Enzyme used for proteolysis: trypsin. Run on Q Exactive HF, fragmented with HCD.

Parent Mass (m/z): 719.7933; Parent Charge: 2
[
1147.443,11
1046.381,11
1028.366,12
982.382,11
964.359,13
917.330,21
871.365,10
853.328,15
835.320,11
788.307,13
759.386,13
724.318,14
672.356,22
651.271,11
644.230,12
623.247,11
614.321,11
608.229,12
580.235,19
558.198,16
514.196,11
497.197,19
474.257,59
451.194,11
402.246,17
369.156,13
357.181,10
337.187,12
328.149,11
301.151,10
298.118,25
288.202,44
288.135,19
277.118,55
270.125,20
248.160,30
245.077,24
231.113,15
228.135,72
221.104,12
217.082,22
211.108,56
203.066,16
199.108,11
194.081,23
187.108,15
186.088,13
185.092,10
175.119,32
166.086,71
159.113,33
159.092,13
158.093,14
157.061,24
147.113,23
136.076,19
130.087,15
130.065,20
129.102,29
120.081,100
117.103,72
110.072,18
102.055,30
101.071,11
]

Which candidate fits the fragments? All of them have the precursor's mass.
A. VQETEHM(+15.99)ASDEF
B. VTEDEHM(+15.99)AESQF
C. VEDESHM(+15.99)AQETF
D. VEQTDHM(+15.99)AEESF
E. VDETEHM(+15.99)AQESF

A = VQETEHM(+15.99)ASDEF. Matched b and y ion counts: 6 for A, 1 for B, 1 for C, 2 for D and 1 for E.

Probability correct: 99%
Marked peaks:
| m/z | ion |
|---|---|
| 166.086 | y1 |
| 497.197 | y4 |
| 228.135 | b2 |
| 357.181 | b3 |
| 724.318 | b6 |
| 871.365 | b7 |
| 277.118 | y2-H2O |
| 211.108 | b2-NH3 |
| 101.071 | immonium Q |
| 102.055 | immonium E |
| 110.072 | immonium H |
| 120.081 | immonium F |